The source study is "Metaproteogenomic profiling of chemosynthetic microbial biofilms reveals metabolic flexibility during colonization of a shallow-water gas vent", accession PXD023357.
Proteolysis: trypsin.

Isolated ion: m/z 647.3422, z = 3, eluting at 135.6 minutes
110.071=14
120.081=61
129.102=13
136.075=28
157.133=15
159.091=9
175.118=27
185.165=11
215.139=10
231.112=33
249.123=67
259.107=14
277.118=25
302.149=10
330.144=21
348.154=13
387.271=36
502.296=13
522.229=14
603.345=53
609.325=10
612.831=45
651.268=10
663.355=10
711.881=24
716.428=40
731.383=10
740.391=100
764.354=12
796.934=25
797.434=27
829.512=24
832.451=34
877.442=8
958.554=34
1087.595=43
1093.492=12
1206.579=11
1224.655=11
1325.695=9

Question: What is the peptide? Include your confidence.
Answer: EFALGPTHEEIITDLVR
Confidence in the match: secure

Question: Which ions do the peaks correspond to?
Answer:
y1 +R	175.118
y3 +LV	387.271
y4 +D	502.296
y5 +T	603.345
y6 +I	716.428
y7 +I	829.512
y8 +E	958.554
y9 +E	1087.595
y10 +H	1224.655
y10²⁺	612.831
y11 +T	1325.695
y11²⁺	663.355
y12²⁺ +P	711.881
y13²⁺ +G	740.391
y14²⁺ +L	796.934
y15²⁺ +A	832.451
b2 +EF	277.118
b3 +A	348.154
y13-H2O²⁺	731.383
b2-H2O	259.107
b3-H2O	330.144
b10-H2O	1093.492
b11-H2O	1206.579
a2	249.123
internal-IT	215.139
imm H	110.071
imm F	120.081
y14²⁺ iso1	797.434

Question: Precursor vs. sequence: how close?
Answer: The error is -0.2 ppm, given a calculated m/z of 647.3423.

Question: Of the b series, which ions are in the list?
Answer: b2 and b3.